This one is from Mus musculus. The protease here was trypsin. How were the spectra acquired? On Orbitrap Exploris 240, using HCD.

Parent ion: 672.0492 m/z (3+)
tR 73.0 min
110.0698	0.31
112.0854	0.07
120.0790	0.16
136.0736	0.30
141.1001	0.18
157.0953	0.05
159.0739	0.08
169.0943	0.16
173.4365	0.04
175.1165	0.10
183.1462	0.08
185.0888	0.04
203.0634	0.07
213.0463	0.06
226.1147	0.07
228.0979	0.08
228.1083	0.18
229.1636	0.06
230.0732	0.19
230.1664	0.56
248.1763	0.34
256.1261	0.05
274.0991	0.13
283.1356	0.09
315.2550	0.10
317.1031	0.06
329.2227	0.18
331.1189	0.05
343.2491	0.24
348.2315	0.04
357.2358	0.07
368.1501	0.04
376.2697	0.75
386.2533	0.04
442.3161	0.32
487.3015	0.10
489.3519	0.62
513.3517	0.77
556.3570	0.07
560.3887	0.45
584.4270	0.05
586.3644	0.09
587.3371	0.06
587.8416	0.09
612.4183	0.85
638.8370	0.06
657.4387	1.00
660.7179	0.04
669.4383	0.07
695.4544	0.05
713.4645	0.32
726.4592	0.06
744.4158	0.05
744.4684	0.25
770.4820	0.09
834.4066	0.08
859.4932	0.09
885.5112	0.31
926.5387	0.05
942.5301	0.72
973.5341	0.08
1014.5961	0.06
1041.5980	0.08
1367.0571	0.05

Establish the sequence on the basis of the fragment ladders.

Taking the precursor at m/z 672.0492 with its charge of 3+, we get a neutral mass of 2013.126 Da.

For the y series, read from the C-terminus and start from water plus a proton (19.018):
y1 376.2697: +357.2519 = K(+229.16)
y2 489.3519: +113.0822 = L/I
y3 560.3887: +71.0368 = A
y4 657.4387: +97.0500 = P
y5 744.4684: +87.0297 = S
y6 859.4932: +115.0248 = D
y7 973.5341: +114.0409 = N
Delta (MH+ - last y): 1040.60 = a gap, left open

The b ions, taken from the N-terminus, build up from a proton (1.007):
b1 343.2491: +342.2418 = L/I with the terminal +229.16
b2 442.3161: +99.0670 = V
b3 513.3517: +71.0356 = A
b4 612.4183: +99.0666 = V
b5 713.4645: +101.0462 = T
b6 770.4820: +57.0175 = G
b7 885.5112: +115.0292 = D
b8 942.5301: +57.0189 = G
b9 1041.5980: +99.0679 = V

Matched to [TMT6plex]-IVAVTGDGVNDSPALK[TMT6plex], 2013.151 Da calc. These steps cannot tell L from I.

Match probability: 0.99
Peak identities:
int. PA-28: 141.1001
int. GV: 157.0953
int. TG: 159.0739
int. PA: 169.0943
int. SP: 185.0888
int. DS: 203.0634
int. ND: 230.0732
whole tag: 230.1664
int. SPA: 256.1261
int. TGD: 274.0991
a1: 315.2550
int. NDS: 317.1031
y4(2+): 329.2227
int. TGDG: 331.1189
b1: 343.2491
y1: 376.2697
b2: 442.3161
y2: 489.3519
b3: 513.3517
y3: 560.3887
a4: 584.4270
b4: 612.4183
y4: 657.4387
b5-18: 695.4544
b5: 713.4645
y5-18: 726.4592
y5: 744.4684
b6: 770.4820
y6: 859.4932
b7: 885.5112
b8: 942.5301
y7: 973.5341
b9: 1041.5980